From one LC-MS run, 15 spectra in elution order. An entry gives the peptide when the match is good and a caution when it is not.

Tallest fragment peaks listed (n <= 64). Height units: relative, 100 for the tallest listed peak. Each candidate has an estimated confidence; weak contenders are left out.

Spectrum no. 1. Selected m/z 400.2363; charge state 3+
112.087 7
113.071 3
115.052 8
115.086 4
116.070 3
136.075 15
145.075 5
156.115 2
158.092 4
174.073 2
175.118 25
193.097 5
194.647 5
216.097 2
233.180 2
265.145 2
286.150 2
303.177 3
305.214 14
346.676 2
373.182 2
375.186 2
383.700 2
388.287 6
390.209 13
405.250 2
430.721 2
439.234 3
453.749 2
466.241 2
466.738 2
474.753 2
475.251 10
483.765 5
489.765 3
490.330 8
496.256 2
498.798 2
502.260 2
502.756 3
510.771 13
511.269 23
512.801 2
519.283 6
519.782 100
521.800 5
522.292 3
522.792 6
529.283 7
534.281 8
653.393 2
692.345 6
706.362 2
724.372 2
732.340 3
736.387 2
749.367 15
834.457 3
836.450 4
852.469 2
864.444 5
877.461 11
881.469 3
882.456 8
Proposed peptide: (tmtpro)-KGYRSQR
Match probability: 0.60
Competing matches: K(tmtpro)GYRSQR (0.35)
The fragments leave the site open.
Identified fragments for the first candidate:
112.087 → imm. R-NH3
136.075 → imm. Y
158.092 → y1-NH3
175.118 → y1
265.145 → y4-NH3 2+
286.150 → y2-NH3
303.177 → y2
305.214 → cleaved tag
346.676 → y5-NH3 2+
373.182 → y3-NH3
375.186 → y6-NH3 2+
383.700 → y6 2+
390.209 → y3
405.250 → b4 2+
490.330 → b2
512.801 → b6 2+
529.283 → y4-NH3
653.393 → b3
692.345 → y5-NH3
749.367 → y6-NH3

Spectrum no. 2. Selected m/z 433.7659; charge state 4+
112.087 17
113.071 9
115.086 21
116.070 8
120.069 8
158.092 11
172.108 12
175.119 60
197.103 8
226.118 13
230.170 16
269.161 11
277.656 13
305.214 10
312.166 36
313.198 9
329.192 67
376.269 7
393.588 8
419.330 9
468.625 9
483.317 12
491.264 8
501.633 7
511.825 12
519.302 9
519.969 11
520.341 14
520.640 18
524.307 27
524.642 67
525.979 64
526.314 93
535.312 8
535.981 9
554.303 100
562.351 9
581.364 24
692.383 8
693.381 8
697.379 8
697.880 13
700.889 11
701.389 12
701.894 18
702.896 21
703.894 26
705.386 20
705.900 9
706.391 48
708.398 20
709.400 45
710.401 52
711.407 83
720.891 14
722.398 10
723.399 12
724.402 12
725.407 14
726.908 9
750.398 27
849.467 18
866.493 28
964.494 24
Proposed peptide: none found

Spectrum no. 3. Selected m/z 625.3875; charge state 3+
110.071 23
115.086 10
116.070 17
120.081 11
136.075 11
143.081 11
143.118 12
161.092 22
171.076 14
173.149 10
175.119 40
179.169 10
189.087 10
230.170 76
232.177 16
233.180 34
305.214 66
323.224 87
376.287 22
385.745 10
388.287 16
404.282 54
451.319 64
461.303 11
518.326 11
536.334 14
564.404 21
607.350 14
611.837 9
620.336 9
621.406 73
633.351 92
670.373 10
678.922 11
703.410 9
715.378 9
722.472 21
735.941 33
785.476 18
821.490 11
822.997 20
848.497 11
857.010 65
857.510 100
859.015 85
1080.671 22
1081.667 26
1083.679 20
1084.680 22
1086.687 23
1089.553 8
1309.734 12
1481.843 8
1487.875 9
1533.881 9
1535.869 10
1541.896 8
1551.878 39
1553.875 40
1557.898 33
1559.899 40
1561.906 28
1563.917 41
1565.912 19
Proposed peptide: (tmtpro)-VGGN(deam)SK(tmtpro)GTLK(tmtpro)
Match probability: 0.99
Modified residues: a TMTpro tag on the N-terminus, deamidation on N4, a TMTpro tag on K6 and a TMTpro tag on K10
Calculated mass: 1873.1454 Da
Share of listed intensity explained: 28%
Bond coverage: 7 of 9
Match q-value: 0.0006
Order not shown by the fragments: S5-K6, G7-T8
Identified fragments:
305.214 → cleaved tag
376.287 → a1
404.282 → b1
451.319 → y1
461.303 → b2
518.326 → b3
564.404 → y2
621.406 → y6 2+
633.351 → b4
678.922 → y7 2+
722.472 → y4
735.941 → y9 2+

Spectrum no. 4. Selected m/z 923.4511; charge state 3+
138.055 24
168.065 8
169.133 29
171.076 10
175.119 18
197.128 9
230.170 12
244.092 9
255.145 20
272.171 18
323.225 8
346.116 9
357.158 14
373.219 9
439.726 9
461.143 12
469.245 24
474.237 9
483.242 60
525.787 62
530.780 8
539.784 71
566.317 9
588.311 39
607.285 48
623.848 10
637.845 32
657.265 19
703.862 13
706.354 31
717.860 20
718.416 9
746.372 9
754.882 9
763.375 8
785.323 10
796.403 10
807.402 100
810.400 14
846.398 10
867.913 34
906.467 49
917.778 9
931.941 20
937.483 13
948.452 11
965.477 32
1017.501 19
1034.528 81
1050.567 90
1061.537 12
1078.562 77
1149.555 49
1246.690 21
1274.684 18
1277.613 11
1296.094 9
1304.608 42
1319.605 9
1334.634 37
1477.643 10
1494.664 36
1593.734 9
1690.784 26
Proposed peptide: (tmtpro)-RQEC(cam)SIPVC(cam)GQDQVTVAM(diox)TPR
Match probability: 0.85
Competing matches: anything else (0.15)
Modified residues: a TMTpro tag on the N-terminus, carbamidomethylation on C4, carbamidomethylation on C9 and dioxidation on M18
Calculated mass: 2767.3376 Da
Share of listed intensity explained: 82%
Bond coverage: 17 of 20
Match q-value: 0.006
Order not shown by the fragments: R1-E3, A17-M18
Identified fragments:
169.133 → internal PV-CO
175.119 → y1
197.128 → internal PV
244.092 → internal QD
255.145 → y2-NH3
272.171 → y2
346.116 → internal C(cam)GQ
357.158 → internal PVC(cam)
373.219 → y3
439.726 → b4 2+
461.143 → internal C(cam)GQD
474.237 → b5-H2O 2+
483.242 → b5 2+
530.780 → b6-H2O 2+
539.784 → b6 2+
588.311 → b7 2+
607.285 → y5
637.845 → b8 2+
657.265 → internal PVC(cam)GQD
706.354 → y6
717.860 → b9 2+
718.416 → b3
746.372 → b10 2+
807.402 → y7
810.400 → b11 2+
867.913 → b12 2+
906.467 → y8
917.778 → prec-NH3 3+
931.941 → b13 2+
937.483 → a5
948.452 → b5-NH3
965.477 → b5
1017.501 → y9-NH3
1034.528 → y9
1050.567 → a6
1061.537 → b6-NH3
1078.562 → b6
1149.555 → y10
1246.690 → a8
1274.684 → b8
1277.613 → y11
1334.634 → y12
1477.643 → y13-NH3
1494.664 → y13
1593.734 → y14
1690.784 → y15

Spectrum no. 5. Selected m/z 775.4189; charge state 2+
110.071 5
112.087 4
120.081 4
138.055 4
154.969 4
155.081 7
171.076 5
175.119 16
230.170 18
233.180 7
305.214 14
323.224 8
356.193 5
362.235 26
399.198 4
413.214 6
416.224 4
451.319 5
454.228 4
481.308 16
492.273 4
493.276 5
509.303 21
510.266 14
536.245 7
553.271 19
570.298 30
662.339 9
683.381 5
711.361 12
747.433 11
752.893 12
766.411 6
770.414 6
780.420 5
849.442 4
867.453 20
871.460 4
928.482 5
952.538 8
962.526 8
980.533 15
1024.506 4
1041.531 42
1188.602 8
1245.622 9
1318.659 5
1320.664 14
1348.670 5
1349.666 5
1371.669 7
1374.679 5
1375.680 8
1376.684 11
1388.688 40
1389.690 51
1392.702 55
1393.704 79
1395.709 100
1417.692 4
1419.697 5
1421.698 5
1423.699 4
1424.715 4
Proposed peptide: (tmtpro)-GFP(ox)GTSLPGPSGR
Match probability: 0.90
Modified residues: a TMTpro tag on the N-terminus and oxidation on P3
Calculated mass: 1548.8221 Da
Share of listed intensity explained: 34%
Bond coverage: 9 of 12
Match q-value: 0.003
Order not shown by the fragments: P8-G9, P10-G12
Identified fragments:
112.087 → imm. R-NH3
120.081 → imm. F
175.119 → y1
305.214 → cleaved tag
362.235 → b1
399.198 → y4-NH3
416.224 → y4
481.308 → a2
509.303 → b2
553.271 → y6-NH3
570.298 → y6
683.381 → y7
766.411 → prec-H2O 2+
770.414 → y8
780.420 → b5
849.442 → b6-H2O
867.453 → b6
871.460 → y9
928.482 → y10
952.538 → a7
962.526 → b7-H2O
980.533 → b7
1024.506 → y11-NH3
1041.531 → y11
1188.602 → y12

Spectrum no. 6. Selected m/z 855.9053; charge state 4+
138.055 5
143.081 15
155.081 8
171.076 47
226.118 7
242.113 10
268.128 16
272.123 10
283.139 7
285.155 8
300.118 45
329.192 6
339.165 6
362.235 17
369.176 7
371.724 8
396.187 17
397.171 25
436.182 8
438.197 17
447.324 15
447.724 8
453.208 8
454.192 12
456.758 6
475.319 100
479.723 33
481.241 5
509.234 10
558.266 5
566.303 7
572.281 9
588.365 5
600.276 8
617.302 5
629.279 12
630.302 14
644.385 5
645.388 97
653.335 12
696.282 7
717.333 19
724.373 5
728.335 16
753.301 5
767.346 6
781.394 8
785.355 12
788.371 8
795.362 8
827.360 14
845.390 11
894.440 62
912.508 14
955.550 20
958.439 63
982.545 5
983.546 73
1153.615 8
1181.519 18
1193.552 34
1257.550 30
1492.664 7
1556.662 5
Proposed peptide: (tmtpro)-GLP(ox)GPP(ox)GAP(ox)GPQGFQGPP(ox)GEP(ox)GEP(ox)GASGPM(ox)GPR
Match probability: 0.60
Competing matches: (tmtpro)-GLP(ox)GPP(ox)GAP(ox)GPQGFQGPP(ox)GEP(ox)GEP(ox)GASGP(ox)MGPR (0.10); anything else (0.30)
The fragments leave the site open.
Identified fragments for the first candidate:
143.081 → internal P(ox)G-CO
155.081 → internal GP
171.076 → internal P(ox)G
226.118 → internal PQ
242.113 → internal P(ox)GA
268.128 → internal P(ox)GP
283.139 → internal GPQ
300.118 → internal P(ox)GE
329.192 → y3
339.165 → internal PP(ox)GA
362.235 → b1
396.187 → internal P(ox)GPQ
397.171 → internal PP(ox)GE
438.197 → internal P(ox)GPP(ox)G
447.324 → a2
447.724 → y10-CH4SO 2+
453.208 → internal P(ox)GPQG
475.319 → b2
479.723 → y10 2+
509.234 → internal P(ox)GPP(ox)GA
558.266 → internal PQGFQ
566.303 → y6-CH4SO
588.365 → b3
600.276 → internal P(ox)GPQGF
629.279 → y13 2+
630.302 → y6
645.388 → b4
653.335 → y7-CH4SO
717.333 → y7
724.373 → y8-CH4SO
781.394 → y9-CH4SO
788.371 → y8
795.362 → y17-CH4SO 2+
827.360 → y17 2+
845.390 → y9
894.440 → y10-CH4SO
912.508 → b7
955.550 → a8
958.439 → y10
983.546 → b8
1153.615 → b10
1193.552 → y13-CH4SO
1257.550 → y13
1492.664 → y16-CH4SO
1556.662 → y16

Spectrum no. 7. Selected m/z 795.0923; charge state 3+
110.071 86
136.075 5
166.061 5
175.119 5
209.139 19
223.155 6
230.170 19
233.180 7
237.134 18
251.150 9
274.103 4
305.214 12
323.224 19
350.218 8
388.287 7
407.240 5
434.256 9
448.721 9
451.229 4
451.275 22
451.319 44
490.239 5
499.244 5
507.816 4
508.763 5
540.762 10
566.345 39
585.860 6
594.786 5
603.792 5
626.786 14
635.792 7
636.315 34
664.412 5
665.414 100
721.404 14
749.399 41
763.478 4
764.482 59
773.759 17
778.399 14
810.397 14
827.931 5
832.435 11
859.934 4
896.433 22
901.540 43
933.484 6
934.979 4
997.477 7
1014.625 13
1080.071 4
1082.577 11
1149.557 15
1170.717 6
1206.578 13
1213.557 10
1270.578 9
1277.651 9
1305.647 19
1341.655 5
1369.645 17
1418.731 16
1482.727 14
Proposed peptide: (tmtpro)-ESDIM(ox)TTN(deam)GVIHVVDK(tmtpro)
Match probability: 0.98
Modified residues: a TMTpro tag on the N-terminus, oxidation on M5, deamidation on N8 and a TMTpro tag on K16
Calculated mass: 2382.2598 Da
Share of listed intensity explained: 81%
Bond coverage: 13 of 15
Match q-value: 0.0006
Order not shown by the fragments: S2-D3, T7-N8
Identified fragments:
110.071 → imm. H
209.139 → internal HV-CO
223.155 → internal IH-CO
237.134 → internal HV
251.150 → internal IH
274.103 → internal TN(deam)G
305.214 → cleaved tag
350.218 → internal VIH
407.240 → internal GVIH
434.256 → b1
451.229 → internal HVVD
451.275 → y5 2+
451.319 → y1
507.816 → y6 2+
566.345 → y2
585.860 → y8 2+
636.315 → b3
665.414 → y3
721.404 → a4
749.399 → b4
764.482 → y4
773.759 → prec-CH4SO 3+
810.397 → b12 2+
832.435 → b5-CH4SO
859.934 → b13 2+
896.433 → b5
901.540 → y5
933.484 → b6-CH4SO
997.477 → b6
1014.625 → y6
1149.557 → b8-CH4SO
1170.717 → y8
1206.578 → b9-CH4SO
1213.557 → b8
1270.578 → b9
1305.647 → b10-CH4SO
1341.655 → a10
1369.645 → b10
1418.731 → b11-CH4SO
1482.727 → b11

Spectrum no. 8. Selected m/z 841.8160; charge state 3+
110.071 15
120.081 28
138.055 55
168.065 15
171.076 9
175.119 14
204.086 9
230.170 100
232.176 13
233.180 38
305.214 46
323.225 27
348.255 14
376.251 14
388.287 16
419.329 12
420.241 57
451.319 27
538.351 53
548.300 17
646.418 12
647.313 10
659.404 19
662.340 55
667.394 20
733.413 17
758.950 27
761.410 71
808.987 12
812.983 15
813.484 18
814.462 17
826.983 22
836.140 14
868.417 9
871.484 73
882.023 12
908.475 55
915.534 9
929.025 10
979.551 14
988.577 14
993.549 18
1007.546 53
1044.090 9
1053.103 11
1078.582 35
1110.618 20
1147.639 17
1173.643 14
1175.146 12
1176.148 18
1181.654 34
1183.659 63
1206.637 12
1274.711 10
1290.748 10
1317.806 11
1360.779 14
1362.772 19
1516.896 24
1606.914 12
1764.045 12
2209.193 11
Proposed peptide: none found

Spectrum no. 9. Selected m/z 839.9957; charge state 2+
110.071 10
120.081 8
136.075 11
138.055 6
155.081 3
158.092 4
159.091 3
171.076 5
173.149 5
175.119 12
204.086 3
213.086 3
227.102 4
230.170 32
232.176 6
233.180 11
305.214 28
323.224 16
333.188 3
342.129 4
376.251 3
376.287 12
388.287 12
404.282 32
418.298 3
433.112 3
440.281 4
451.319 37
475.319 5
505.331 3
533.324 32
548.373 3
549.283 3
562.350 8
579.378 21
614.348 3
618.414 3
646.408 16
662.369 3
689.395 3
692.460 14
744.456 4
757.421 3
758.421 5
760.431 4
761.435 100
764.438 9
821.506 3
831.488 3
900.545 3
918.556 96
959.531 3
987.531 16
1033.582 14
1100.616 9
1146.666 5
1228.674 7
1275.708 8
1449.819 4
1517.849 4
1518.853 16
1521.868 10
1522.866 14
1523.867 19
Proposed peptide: (tmtpro)-VEIDPEIQK(tmtpro)
Match probability: 0.85
Competing matches: (tmtpro)-VELDPEIQK(tmtpro) (0.15)
Leucine and isoleucine cannot be told apart here.
Modified residues: a TMTpro tag on the N-terminus and a TMTpro tag on K9
Calculated mass: 1677.9798 Da
Share of listed intensity explained: 64%
Bond coverage: 8 of 8
Order not shown by the fragments: none
Identified fragments for the first candidate:
213.086 → internal DP
227.102 → internal PE
305.214 → cleaved tag
342.129 → internal DPE
376.287 → a1
404.282 → b1
451.319 → y1
505.331 → a2
533.324 → b2
562.350 → y2-NH3
579.378 → y2
618.414 → a3
646.408 → b3
692.460 → y3
761.435 → b4
821.506 → y4
831.488 → prec-NH3 2+
900.545 → y5-H2O
918.556 → y5
959.531 → a6
987.531 → b6
1033.582 → y6
1100.616 → b7
1146.666 → y7
1228.674 → b8
1275.708 → y8

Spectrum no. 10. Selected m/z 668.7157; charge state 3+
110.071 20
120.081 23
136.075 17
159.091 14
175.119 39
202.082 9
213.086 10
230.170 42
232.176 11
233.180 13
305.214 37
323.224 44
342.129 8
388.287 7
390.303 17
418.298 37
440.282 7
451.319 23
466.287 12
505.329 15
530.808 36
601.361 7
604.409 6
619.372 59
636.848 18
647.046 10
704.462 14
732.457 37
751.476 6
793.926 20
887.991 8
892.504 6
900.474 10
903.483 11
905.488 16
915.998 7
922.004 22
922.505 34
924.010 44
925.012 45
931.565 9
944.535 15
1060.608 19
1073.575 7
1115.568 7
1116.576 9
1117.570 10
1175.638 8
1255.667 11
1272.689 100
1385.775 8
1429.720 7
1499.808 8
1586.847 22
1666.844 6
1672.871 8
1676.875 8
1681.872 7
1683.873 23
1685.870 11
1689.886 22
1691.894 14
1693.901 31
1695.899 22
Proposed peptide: (tmtpro)-ISNIPDEYFK(tmtpro)R(me)
Match probability: 0.55
Competing matches: anything else (0.45)
Identified fragments:
120.081 → imm. F
136.075 → imm. Y
202.082 → internal SN
213.086 → internal PD
305.214 → cleaved tag
342.129 → internal PDE
390.303 → a1
418.298 → b1
466.287 → y4 2+
505.329 → b2
530.808 → y5 2+
601.361 → b3-H2O
604.409 → y2-NH3
619.372 → b3
636.848 → y7 2+
704.462 → a4
732.457 → b4
751.476 → y3-NH3
793.926 → y10 2+
931.565 → y4
944.535 → b6
1060.608 → y5
1073.575 → b7
1175.638 → y6
1255.667 → y7-NH3
1272.689 → y7
1385.775 → y8
1499.808 → y9
1586.847 → y10

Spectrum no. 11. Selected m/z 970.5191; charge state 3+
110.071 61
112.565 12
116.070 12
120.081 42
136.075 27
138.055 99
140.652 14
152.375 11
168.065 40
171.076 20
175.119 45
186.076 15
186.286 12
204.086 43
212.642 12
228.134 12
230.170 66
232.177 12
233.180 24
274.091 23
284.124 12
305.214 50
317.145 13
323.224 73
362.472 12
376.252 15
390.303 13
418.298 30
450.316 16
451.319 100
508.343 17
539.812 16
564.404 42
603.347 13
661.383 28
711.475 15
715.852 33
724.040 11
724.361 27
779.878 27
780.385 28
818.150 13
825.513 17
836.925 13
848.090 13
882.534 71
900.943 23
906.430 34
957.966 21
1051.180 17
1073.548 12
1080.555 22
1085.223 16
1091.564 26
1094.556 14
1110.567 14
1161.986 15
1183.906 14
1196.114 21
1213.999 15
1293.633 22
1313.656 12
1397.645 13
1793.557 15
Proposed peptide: (tmtpro)-INESTQNW(ox)HQLENIGNFIK(tmtpro)
Match probability: 0.75
Competing matches: anything else (0.25)
Identified fragments:
110.071 → imm. H
120.081 → imm. F
305.214 → cleaved tag
317.145 → internal STQ
390.303 → a1
418.298 → b1
451.319 → y1
564.404 → y2
661.383 → b3
711.475 → y3
715.852 → b9 2+
779.878 → b10 2+
780.385 → b10 2+ 13C
825.513 → y4
882.534 → y5
900.943 → b12 2+
957.966 → b13 2+
1073.548 → b7-H2O
1091.564 → b7
1293.633 → b8

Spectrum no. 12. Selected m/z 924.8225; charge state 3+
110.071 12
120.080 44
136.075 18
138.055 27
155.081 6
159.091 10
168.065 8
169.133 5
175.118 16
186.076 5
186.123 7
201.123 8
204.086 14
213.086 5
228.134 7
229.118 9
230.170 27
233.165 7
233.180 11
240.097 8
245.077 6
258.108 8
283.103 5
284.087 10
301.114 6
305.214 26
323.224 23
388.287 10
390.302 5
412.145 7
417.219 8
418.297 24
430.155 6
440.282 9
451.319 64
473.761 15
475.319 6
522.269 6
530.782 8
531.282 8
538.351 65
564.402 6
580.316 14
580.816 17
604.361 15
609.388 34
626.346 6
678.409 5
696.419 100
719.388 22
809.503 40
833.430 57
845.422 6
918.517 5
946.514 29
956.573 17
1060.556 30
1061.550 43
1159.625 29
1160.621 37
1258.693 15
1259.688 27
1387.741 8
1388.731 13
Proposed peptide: (tmtpro)-LGEDNINVVEGN(deam)EQFISASK(tmtpro)
Match probability: 0.70
Competing matches: (tmtpro)-LGEDNINVVEGNEQ(deam)FISASK(tmtpro) (0.20); (tmtpro)-LGEDNINVVEGNEQFISASK(tmtpro) at M+1 (0.05)
Identified fragments for the first candidate:
120.080 → imm. F
201.123 → internal IS
228.134 → internal NI
229.118 → internal VE
240.097 → internal EQ-H2O
245.077 → internal ED
258.108 → internal EQ
305.214 → cleaved tag
390.302 → a1
418.297 → b1
430.155 → internal GN(deam)EQ
451.319 → y1
475.319 → b2
538.351 → y2
604.361 → b3
609.388 → y3
678.409 → y4-H2O
696.419 → y4
719.388 → b4
809.503 → y5
833.430 → b5
918.517 → a6
946.514 → b6
956.573 → y6
1060.556 → b7
1159.625 → b8
1160.621 → b8 13C
1258.693 → b9
1387.741 → b10

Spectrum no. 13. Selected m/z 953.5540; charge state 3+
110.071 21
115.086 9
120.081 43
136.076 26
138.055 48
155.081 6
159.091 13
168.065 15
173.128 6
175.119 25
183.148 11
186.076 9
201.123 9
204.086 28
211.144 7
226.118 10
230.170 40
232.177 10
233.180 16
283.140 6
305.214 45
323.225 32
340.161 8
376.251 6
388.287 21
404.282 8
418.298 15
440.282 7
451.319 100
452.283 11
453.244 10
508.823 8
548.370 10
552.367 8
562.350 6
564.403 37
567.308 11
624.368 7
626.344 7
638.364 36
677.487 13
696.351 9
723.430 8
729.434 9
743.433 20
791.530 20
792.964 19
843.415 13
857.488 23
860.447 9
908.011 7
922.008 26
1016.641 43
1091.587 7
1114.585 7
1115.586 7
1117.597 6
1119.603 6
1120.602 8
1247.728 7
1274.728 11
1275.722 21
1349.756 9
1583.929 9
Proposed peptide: (tmtpro)-FDEFK(tmtpro)PLVEEPQNLIK(tmtpro)
Match probability: 0.99
Modified residues: a TMTpro tag on the N-terminus, a TMTpro tag on K5 and a TMTpro tag on K16
Calculated mass: 2857.6411 Da
Share of listed intensity explained: 54%
Bond coverage: 13 of 15
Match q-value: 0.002
Specificity: one end was not made by the enzyme
Order not shown by the fragments: P6-L7, P11-Q12
Identified fragments:
120.081 → imm. F
183.148 → internal PL-CO
211.144 → internal PL
226.118 → internal PQ
305.214 → cleaved tag
340.161 → internal PQN
451.319 → y1
452.283 → b1
453.244 → internal PQNL
508.823 → y6 2+
564.403 → y2
567.308 → b2
638.364 → b5 2+
677.487 → y3
696.351 → b3
743.433 → b7 2+
791.530 → y4
792.964 → b8 2+
843.415 → b4
857.488 → b9 2+
922.008 → b10 2+
1016.641 → y6
1091.587 → b13 2+
1247.728 → a5
1274.728 → y8
1275.722 → b5
1583.929 → y11

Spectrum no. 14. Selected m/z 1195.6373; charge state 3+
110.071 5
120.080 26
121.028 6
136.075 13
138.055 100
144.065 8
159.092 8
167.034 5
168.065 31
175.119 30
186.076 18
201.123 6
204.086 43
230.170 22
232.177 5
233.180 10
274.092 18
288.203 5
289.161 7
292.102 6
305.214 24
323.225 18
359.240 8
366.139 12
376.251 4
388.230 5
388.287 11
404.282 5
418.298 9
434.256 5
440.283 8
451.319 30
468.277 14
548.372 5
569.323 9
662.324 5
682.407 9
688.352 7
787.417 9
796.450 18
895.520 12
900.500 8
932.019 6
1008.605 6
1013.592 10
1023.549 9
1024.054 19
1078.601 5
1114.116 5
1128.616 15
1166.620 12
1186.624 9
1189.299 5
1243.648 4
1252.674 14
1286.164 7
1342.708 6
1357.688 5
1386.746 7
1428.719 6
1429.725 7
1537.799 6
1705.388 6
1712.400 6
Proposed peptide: (tmtpro)-YTLNVLEDLGDGQ(deam)K(tmtpro)ANDDIIVNWVNR at M+1
Match probability: 0.75
Competing matches: (tmtpro)-YTLNVLEDLGDGQK(tmtpro)ANDDIIVNWVNR at M+2 (0.10); anything else (0.15)
Either deamidation, or the instrument picked a heavier isotope.
Identified fragments for the first candidate:
136.075 → imm. Y
159.092 → imm. W
175.119 → y1
289.161 → y2
305.214 → cleaved tag
388.230 → y3
440.283 → a1
468.277 → b1
569.323 → b2
682.407 → b3
688.352 → y5
787.417 → y6
796.450 → b4
895.520 → b5
900.500 → y7
1008.605 → b6
1013.592 → y8
1024.054 → y15 2+
1078.601 → b14 2+
1114.116 → b15 2+
1128.616 → y9
1166.620 → y18 2+
1189.299 → prec-H2O 3+
1243.648 → y10
1252.674 → b8
1286.164 → b18 2+
1342.708 → b19 2+
1357.688 → y11
1428.719 → y12
1429.725 → y12 13C
1537.799 → b11
1705.388 → b25 2+

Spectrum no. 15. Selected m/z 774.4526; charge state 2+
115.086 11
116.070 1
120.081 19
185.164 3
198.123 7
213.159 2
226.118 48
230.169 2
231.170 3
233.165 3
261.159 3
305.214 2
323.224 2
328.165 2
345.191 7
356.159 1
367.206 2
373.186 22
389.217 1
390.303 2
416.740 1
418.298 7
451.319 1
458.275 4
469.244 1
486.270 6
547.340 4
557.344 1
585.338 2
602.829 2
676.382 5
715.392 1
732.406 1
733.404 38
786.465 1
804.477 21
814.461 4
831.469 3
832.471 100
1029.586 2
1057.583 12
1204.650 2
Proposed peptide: (tmtpro)-IEEGVPQFLVL
Match probability: 0.99
Modified residues: a TMTpro tag on the N-terminus
Calculated mass: 1546.8931 Da
Share of listed intensity explained: 87%
Bond coverage: 8 of 10
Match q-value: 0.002
Specificity: one end was not made by the enzyme
Order not shown by the fragments: P6-Q7, V10-L11
Identified fragments:
120.081 → imm. F
198.123 → internal PQ-CO
213.159 → y2-H2O
226.118 → internal PQ
231.170 → y2
233.165 → internal FL-CO
261.159 → internal FL
305.214 → cleaved tag
373.186 → internal PQF
389.217 → internal QFL
390.303 → a1
418.298 → b1
486.270 → internal PQFL
547.340 → b2
585.338 → internal PQFLV
676.382 → b3
715.392 → b4-H2O
733.404 → b4
804.477 → a5
814.461 → b5-H2O
832.471 → b5
1029.586 → a7
1057.583 → b7
1204.650 → b8

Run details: This sample is of Homo sapiens origin. The protein sample was treated with trypsin for digestion. Measured on Orbitrap Exploris 480 (HCD).